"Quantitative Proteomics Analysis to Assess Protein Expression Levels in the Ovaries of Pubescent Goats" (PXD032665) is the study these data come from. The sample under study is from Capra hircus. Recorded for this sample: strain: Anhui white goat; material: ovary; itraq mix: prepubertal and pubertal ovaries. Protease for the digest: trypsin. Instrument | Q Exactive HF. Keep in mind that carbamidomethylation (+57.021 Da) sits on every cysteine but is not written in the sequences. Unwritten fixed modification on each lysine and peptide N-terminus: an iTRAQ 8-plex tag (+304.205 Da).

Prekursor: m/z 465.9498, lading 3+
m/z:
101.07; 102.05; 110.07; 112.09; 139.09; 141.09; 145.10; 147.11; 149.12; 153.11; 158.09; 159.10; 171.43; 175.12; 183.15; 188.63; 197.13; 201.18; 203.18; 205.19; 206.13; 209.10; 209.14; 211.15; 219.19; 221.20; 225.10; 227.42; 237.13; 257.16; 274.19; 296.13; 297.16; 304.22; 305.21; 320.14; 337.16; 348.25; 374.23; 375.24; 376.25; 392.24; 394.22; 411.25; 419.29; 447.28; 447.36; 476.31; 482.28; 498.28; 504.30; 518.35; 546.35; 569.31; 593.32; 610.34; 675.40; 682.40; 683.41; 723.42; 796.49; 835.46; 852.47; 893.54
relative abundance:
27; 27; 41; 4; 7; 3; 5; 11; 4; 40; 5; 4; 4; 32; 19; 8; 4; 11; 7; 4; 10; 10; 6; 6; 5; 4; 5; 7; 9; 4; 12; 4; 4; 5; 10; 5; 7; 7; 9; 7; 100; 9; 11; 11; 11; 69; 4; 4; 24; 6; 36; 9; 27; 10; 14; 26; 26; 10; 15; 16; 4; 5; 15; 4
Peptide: AQPLLASHVR
Assignment confidence: 0.99
Formula: C55[13C]7H106N19[15N]O16
Calculated mass: 1394.8301 Da
Precursor mass error: -1.8 ppm
Backbone bonds with an ion: 8 of 9
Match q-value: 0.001
Protein: Required for excision 1-B domain containing (REX1BD, A0A8C2NNS2)
Taxon: Capra hircus
Precursor neutral mass: 1394.828 Da
Fragment assignments: y1 = 175.12; y2 = 274.19; y3 = 411.25; y3 2+ = 206.13; y4 = 498.28; y5 = 569.31; y6 = 682.40; b1 = 376.25; b2 = 504.30; y1-NH3 = 158.09; y2-NH3 = 257.16; y3-NH3 = 394.22; a1 = 348.25; a2 = 476.31; internal ASH = 296.13; immonium Q = 101.07; immonium H = 110.07; immonium R-NH3 = 112.09